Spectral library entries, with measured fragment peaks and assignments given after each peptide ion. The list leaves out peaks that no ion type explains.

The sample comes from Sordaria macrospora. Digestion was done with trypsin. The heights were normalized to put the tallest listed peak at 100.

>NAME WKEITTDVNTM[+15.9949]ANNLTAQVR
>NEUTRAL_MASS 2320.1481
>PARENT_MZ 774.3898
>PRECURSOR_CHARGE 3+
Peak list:
175.119 (18) [y1]
215.139 (4) [IT internal]
249.090 (5) [TM[+15.9949] internal]
274.187 (12) [y2]
298.155 (26) [b2-17]
300.120 (4) [TTD-18 internal]
315.181 (13) [b2]
318.129 (5) [TTD internal]
385.220 (2) [y3-17]
402.246 (16) [y3]
444.224 (18) [b3]
473.283 (37) [y4]
529.313 (2) [a4]
557.308 (16) [b4]
574.330 (100) [y5]
658.351 (6) [b5]
687.416 (44) [y6]
759.404 (3) [b6]
784.425 (5) [y7-17]
801.459 (51) [y7]
857.404 (4) [b7-17]
874.421 (18) [b7]
898.466 (10) [y8-17]
915.501 (59) [y8]
955.476 (4) [b8-18]
969.515 (18) [y9-17]
973.486 (12) [b8]
986.536 (66) [y9]
1069.579 (16) [y10-64]
1087.537 (10) [b9]
1116.549 (3) [y10-17]
1133.574 (9) [y10]
1331.635 (2) [y12-17]
1348.655 (4) [y12]
Conf.: 0.99